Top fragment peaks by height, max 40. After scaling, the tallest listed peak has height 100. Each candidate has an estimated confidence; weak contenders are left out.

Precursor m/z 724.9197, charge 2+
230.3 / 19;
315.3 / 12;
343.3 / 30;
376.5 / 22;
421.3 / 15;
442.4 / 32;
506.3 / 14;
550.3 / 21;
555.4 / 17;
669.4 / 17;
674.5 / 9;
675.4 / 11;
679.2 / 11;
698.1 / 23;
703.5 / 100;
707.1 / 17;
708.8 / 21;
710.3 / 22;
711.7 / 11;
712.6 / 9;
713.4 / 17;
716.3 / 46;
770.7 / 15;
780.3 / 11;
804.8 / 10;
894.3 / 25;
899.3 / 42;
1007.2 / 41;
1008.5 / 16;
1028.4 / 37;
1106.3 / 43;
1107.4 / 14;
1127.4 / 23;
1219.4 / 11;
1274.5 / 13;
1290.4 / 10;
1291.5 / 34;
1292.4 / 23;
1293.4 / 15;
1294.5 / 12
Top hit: [TMT6plex]-LVINTEEVFR
Est. probability: 0.99
PTMs: a TMT 6/10/11-plex tag on the N-terminus | Monoisotopic mass: 1447.8238 Da | Error: +0.7 ppm | Bonds covered: 9 of 9
Matched peaks: a1 315.3, b1 343.3, y3 421.3, b2 442.4, y4 550.3, b3 555.4, b4 669.4, y5 679.2, parent-18^2 716.3, b5 770.7, y6 780.3, y7 894.3, b6 899.3, y8 1007.2, b7 1028.4, y9 1106.3, y9 13C 1107.4, b8 1127.4, b9 1274.5

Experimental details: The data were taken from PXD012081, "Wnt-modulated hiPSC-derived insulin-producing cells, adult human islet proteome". This one is from Homo sapiens. Conditions of this sample: run type: fraction series; material: hiPSC-derived pancreatic endocrine cells and adult pancreatic islets (mixed in TMT pool); extract: basic pH reversed-phase peptide fraction. Proteolysis: trypsin. How were the spectra acquired? On Orbitrap Fusion, using CID. Fragment tolerance: 0.5 m/z.